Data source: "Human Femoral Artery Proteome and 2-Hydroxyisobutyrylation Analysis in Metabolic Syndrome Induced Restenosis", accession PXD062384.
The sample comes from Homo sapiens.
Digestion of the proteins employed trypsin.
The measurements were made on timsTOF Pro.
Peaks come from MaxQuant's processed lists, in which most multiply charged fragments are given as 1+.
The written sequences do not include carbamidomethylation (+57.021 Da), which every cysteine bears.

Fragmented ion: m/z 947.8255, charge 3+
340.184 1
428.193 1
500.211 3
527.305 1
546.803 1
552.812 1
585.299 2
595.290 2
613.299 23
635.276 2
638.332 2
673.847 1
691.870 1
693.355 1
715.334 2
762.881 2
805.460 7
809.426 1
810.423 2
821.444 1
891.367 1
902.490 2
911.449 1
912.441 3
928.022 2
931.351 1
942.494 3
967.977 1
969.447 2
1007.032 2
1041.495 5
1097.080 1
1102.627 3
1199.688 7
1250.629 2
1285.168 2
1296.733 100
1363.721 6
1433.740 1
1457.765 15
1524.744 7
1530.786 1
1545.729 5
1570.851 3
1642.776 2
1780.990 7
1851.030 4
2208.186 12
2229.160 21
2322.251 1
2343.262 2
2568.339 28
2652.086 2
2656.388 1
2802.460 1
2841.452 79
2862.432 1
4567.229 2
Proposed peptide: none found
Neutral mass: 2840.455 Da